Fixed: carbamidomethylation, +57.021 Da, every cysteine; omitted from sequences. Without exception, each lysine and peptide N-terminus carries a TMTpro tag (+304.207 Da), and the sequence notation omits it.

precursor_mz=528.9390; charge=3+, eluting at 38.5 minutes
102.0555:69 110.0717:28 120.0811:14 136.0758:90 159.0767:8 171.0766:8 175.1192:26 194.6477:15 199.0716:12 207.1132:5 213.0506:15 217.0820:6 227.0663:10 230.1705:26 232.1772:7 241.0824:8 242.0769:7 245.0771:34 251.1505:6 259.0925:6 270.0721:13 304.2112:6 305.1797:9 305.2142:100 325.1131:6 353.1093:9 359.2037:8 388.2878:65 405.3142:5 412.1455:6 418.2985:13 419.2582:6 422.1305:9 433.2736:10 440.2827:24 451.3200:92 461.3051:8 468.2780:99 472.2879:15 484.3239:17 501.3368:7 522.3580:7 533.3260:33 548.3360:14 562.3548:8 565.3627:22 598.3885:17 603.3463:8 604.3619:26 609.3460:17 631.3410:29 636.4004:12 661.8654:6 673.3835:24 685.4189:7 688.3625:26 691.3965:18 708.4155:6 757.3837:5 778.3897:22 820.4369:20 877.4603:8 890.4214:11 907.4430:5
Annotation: imm(E) 102.0555, imm(Y) 136.0758, y2-H2O 245.0771, tag ion 305.2142, a1 440.2827, b1 468.2780, a2 603.3463, b2 631.3410, b6++ 661.8654, b3 688.3625, b4-H2O 757.3837, b5 890.4214
Candidate: YYGSDKED (prob. 95%)
Modifications: only the fixed ones | Chemical formula: C58[13C]14H107N11[15N]4O24 | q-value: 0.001 | Observed mass: 1583.795 Da | Residues whose order the peaks leave open: S4-D5, E7-D8

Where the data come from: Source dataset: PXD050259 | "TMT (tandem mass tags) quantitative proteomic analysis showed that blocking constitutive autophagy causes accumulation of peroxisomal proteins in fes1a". Origin (species): Arabidopsis thaliana. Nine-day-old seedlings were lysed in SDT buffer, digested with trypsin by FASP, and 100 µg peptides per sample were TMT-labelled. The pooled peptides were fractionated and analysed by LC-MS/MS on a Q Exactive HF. Sample conditions: material: seedlings; medium: MS solid medium. The digestion used trypsin. Spectra from Q Exactive HF, fragmentation method HCD.